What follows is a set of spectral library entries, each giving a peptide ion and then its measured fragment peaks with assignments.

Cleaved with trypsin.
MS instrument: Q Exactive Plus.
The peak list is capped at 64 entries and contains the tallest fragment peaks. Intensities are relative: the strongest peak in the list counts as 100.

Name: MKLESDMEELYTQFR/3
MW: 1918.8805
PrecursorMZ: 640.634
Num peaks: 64
133.086 5
136.075 28 Imm-Y
147.112 8
159.091 6
173.128 6
175.119 10 y(1)
185.164 100
187.143 3
201.123 8
213.159 26
215.138 5
237.123 4 int. YT-CO
241.081 3 int. EE-H2O
249.158 6
259.091 3 int. EE
260.141 5 b(2)
261.090 3 int. ME
262.138 9
265.118 2 int. YT
305.160 3 y(2)-NH3
322.187 10 y(2)
357.681 2 y(5)++
409.207 16
431.176 3
443.211 6
446.235 7
450.246 17 y(3)
502.270 5 b(4)
522.288 8
546.202 6
551.292 62 y(4)
588.274 3
589.278 3
592.190 3
617.281 7
632.312 7
635.065 6
637.318 5
659.285 3
696.345 7 y(5)-H2O
704.323 9 b(6)
714.355 74 y(5)
724.349 21
771.362 3
809.426 3 y(6)-H2O
827.437 24 y(6)
835.367 10 b(7)
837.433 13
843.448 6
849.385 3
938.466 5 y(7)-H2O
952.455 12
956.483 14 y(7)
957.467 7
958.448 2
962.405 3
964.412 13 b(8)
1049.482 6
1067.486 87
1075.452 3
1085.511 5
1093.451 22 b(9)
1166.553 10
1206.536 5 b(10)
Confidence in the match: firm

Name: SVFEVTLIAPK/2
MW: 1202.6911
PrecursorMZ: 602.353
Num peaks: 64
84.045 8 Imm-E-H2O
84.081 7 Imm-K-NH3
86.097 19 Imm-L/I
87.056 4
88.040 2
101.071 22
114.092 3
120.081 57 Imm-F
129.102 14 y(1)-H2O
130.086 3 y(1)-NH3
136.076 2
147.113 7 y(1)
159.113 100 a(2)
175.119 8
183.113 5 int. VT-H2O
183.149 3
187.107 39 b(2)
201.123 46 int. VT
226.155 5 y(2)-H2O
228.135 4
229.117 18
244.165 30 y(2)
246.145 4
249.123 27 int. FE-CO
260.106 2
277.117 41 int. FE
288.205 3
289.156 5
296.197 2
315.202 28 y(3)
334.177 6 b(3)
357.176 21
375.233 14
376.188 6 int. VFE
399.261 3 int. TLIA
425.241 2
428.289 8 y(4)
443.253 2 int. EVTL
445.207 2 b(4)-H2O
463.221 5 b(4)
478.770 11
488.219 6
488.320 5
489.340 5
498.335 1
541.370 8 y(5)
572.312 4
585.340 1
590.323 5
604.290 2
642.417 34 y(6)
703.374 6
715.444 27
741.485 44 y(7)
774.442 2
846.484 35
852.519 3 y(8)-H2O
870.527 24 y(8)
872.550 1
890.462 1
957.519 4
974.535 11
977.679 3
1017.596 35 y(9)
Confidence in the match: firm